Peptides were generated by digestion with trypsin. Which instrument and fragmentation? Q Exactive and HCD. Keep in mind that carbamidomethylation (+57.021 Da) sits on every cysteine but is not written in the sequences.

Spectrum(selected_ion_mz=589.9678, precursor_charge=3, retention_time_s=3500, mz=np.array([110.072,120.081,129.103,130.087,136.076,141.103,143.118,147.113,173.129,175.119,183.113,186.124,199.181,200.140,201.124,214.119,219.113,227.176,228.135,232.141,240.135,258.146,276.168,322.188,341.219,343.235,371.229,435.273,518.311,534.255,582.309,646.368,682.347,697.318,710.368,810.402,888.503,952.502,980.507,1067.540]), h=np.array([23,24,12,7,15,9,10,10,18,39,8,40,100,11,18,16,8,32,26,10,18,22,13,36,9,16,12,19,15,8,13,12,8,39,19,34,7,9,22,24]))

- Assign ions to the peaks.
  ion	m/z
y1	175.119
y2	322.188
y3	435.273
y4	582.309
y5	710.368
y6	952.502
b2	227.176
b3	341.219
y4-CH4SO	518.311
y5-CH4SO	646.368
y6-CH4SO	888.503
a2	199.181
imm F	120.081

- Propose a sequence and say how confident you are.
  ILNVDNM[Oxidation]K[GG]QM[Oxidation]IFR (prob. 99%)
Looks chimeric with: ISGLIYEETR [z=2] - b2 201.124, b3 258.146, y2 276.168, b4 371.229, y4 534.255, y5 697.318, y6 810.402, y8 980.507, y9 1067.540